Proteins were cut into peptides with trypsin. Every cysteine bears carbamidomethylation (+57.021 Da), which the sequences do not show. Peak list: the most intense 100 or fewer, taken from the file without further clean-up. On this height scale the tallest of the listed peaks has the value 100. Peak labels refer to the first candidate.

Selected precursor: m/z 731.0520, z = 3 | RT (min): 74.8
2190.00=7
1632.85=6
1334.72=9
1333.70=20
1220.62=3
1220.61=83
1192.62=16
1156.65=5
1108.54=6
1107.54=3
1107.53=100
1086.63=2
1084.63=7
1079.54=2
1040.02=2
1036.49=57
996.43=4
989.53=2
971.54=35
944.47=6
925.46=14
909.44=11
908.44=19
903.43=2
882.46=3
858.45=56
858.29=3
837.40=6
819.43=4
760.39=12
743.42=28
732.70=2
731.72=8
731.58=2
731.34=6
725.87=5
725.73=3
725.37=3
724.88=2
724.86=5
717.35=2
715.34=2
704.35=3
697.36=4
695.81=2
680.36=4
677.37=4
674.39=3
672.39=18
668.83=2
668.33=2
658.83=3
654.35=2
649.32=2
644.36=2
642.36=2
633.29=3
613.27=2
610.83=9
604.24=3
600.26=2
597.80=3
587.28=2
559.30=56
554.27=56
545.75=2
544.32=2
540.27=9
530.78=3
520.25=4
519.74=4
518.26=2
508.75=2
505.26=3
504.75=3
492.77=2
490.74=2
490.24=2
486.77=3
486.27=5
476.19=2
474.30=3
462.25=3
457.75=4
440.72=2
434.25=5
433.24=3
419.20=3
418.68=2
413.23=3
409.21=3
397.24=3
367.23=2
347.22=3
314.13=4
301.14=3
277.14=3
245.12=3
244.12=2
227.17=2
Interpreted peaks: nothing assigned
ID: no reliable match
Neutral mass: 2190.134 Da